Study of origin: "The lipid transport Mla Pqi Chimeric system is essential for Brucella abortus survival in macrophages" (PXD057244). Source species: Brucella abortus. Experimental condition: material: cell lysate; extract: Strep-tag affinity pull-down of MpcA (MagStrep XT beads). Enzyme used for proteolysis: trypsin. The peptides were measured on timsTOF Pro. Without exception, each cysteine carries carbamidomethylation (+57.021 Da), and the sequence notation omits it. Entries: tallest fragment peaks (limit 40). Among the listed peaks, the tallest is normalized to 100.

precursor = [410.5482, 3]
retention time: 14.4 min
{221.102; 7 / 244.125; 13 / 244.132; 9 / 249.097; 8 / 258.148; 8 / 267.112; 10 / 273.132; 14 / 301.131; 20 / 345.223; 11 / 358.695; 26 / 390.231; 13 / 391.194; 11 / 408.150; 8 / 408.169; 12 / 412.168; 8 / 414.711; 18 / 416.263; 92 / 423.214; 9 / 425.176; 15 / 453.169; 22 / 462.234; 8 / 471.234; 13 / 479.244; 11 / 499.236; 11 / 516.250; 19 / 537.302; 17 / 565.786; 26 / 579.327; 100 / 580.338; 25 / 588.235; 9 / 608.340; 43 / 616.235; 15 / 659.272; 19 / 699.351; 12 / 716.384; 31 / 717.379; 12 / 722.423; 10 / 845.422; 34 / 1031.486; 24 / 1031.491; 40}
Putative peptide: VVGEEHYAVAR
ID confidence: near certain
Chemical formula: C54H84N16O17 | Calculated monoisotopic mass: 1228.6200 Da | Precursor error: +2.2 ppm | Explained intensity: 56% | Bonds covered: 7 of 10 | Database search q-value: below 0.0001 | From protein: ATP synthase subunit beta (atpD, Q57B88) | Position in protein: 405-415 | Observed mass: 1228.623 Da | Residues whose order the peaks leave open: G3-E4, V9-R11
Ions assigned: internal HY (301.131), y3+ (345.223), y6++ (358.695), y7-NH3++ (414.711), y4+ (416.263), y7++ (423.214), internal HYAV (471.234), y9++ (516.250), y10++ (565.786), y5+ (579.327), y6-NH3+ (699.351), y6+ (716.384), y7+ (845.422), y9+ (1031.491)